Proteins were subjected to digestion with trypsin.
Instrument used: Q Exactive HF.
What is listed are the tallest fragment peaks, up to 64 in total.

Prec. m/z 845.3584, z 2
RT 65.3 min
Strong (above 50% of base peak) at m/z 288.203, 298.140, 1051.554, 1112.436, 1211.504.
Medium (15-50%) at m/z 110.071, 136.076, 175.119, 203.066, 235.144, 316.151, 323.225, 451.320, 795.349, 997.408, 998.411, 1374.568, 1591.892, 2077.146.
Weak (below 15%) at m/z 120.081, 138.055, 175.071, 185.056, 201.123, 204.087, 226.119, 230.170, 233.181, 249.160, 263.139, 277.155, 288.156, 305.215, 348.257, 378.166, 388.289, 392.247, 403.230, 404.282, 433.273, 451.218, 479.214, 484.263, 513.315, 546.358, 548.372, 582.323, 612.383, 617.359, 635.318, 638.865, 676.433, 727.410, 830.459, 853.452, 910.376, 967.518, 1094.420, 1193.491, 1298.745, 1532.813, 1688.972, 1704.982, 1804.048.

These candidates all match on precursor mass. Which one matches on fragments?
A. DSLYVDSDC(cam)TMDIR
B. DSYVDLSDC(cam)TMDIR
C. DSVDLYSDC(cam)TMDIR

A fits best.

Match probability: 99%
Fragment matches:
1112.44: y9
288.20: y2
1211.50: y10
298.14: b3-H2O
136.08: imm(Y)
795.35: y6
1374.57: y11
998.41: y8 M+1
316.15: b3
175.12: y1
997.41: y8
235.14: int YV-CO
203.07: b2
910.38: y7
479.21: b4
1094.42: y9-H2O
249.16: int LY-CO
201.12: int SL
635.32: y5
175.07: a2
277.16: int LY
263.14: int YV
288.16: a3
1193.49: y10-H2O
403.23: y3
185.06: b2-H2O
451.22: a4
378.17: int YVD